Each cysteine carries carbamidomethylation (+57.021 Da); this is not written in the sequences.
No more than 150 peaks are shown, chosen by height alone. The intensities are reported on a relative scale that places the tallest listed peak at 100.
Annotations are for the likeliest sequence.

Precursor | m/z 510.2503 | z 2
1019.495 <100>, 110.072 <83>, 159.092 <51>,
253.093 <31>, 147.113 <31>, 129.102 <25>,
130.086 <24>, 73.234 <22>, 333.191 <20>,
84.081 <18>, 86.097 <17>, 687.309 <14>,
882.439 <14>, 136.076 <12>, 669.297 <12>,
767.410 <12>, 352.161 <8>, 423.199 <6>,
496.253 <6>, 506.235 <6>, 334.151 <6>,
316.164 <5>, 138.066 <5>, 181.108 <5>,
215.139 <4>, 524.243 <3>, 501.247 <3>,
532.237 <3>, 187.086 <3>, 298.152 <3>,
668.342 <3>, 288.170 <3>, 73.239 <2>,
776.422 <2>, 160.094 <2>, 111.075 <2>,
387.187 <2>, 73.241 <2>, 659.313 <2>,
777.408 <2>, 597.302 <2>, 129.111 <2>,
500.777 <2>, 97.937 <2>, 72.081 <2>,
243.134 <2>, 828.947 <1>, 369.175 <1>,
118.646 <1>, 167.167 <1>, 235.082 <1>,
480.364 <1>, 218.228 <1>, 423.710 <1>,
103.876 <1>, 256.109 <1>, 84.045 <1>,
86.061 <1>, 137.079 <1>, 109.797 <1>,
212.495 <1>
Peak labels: 72.081: imm V | 84.081: imm K-NH3 | 110.072: imm H | 111.075: imm H 13C | 129.102: y1-H2O | 130.086: y1-NH3 | 136.076: imm Y | 137.079: imm Y 13C | 147.113: y1 | 159.092: imm W | 160.094: imm W 13C | 235.082: b2-H2O | 253.093: b2 | 316.164: y2-NH3 | 333.191: y2 | 334.151: b3-H2O | 352.161: b3 | 387.187: int. DVAT | 423.199: b4 | 496.253: y3 | 501.247: precursor-H2O++ | 506.235: b5-H2O | 524.243: b5 | 597.302: y4 | 659.313: a6 | 668.342: y5 | 669.297: b6-H2O | 687.309: b6 | 767.410: y6 | 882.439: y7 | 1019.495: precursor
Proposed sequence: HDVATYWK - almost certain, 99%
Elemental formula: C48H66N12O13; Calculated monoisotopic mass: 1018.4872 Da; Precursor mass error: -1.2 ppm; Share of listed intensity explained: 84%; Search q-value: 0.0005; Species: Nematostella vectensis; Measured neutral mass: 1018.486 Da; Order taken from the database: none

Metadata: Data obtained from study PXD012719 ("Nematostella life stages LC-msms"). The material is from Nematostella vectensis. The digestion used trypsin. Note that the instrument was Q Exactive. The software merged each recognised isotope cluster into one peak at charge 1.